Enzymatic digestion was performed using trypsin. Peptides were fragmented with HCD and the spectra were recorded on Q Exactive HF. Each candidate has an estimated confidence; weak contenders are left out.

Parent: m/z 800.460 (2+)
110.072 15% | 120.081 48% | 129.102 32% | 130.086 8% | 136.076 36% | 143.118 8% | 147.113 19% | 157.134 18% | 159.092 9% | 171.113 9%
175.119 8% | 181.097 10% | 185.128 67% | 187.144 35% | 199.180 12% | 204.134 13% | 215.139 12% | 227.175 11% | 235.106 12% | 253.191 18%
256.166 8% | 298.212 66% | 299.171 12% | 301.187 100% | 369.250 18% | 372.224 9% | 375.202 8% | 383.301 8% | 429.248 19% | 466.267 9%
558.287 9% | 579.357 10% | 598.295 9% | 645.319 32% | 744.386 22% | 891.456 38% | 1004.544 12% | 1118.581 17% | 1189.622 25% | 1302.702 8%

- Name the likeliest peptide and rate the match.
  LALLANLFVSEGAPGK
Confidence: 0.99

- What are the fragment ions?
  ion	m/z
imm F	120.081
y1-H2O	129.102
y1-NH3	130.086
y1	147.113
a2	157.134
b2	185.128
LL-CO internal	199.180
y2	204.134
LL internal	227.175
b3	298.212
LAN internal	299.171
y3	301.187
ALLA internal	369.250
y4	372.224
NLF internal	375.202
y5	429.248
y6	558.287
y7	645.319
y8	744.386
y9	891.456
y10	1004.544
y11	1118.581
y12	1189.622
y13	1302.702